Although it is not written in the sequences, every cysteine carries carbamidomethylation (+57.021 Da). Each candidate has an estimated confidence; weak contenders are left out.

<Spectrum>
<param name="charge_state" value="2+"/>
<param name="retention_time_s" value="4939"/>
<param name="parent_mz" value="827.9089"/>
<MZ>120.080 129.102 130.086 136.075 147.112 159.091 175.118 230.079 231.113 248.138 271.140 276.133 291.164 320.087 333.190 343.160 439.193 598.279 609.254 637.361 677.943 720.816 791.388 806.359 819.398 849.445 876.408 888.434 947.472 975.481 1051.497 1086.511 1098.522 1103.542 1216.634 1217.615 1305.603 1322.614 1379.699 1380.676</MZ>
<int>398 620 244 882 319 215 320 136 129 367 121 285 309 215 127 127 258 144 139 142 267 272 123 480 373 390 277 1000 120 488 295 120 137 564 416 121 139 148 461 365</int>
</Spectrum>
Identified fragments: 147.11: y1; 333.19: y2; 876.41: y6; 975.48: y7; 1103.54: y8; 1216.63: y9; 1379.70: y10; 276.13: b2; 439.19: b3; 1322.61: b10; 129.10: y1-H2O; 130.09: y1-NH3; 1086.51: y8-NH3; 1305.60: b10-NH3; 248.14: a2; 819.40: precursor-NH3^2; 120.08: Imm-F; 136.08: Imm-Y; 159.09: Imm-W
Proposed sequence: QFYIQVEREEWK - 0.90
Mods: none
Elemental formula: C77H111N19O22
Theoretical neutral mass: 1653.8151 Da
Precursor mass error: -7.2 ppm
Intensity explained: 56%
Backbone bonds with an ion: 7 of 11
Source protein: RNA helicase (MEDL_16796, A0A8S3R558)
Residues: 364-375
Organism: Mytilus edulis

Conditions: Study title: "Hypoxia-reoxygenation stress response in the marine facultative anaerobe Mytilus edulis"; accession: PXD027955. Organism: Mytilus edulis. The protease here was trypsin. Acquisition was done on Q Exactive.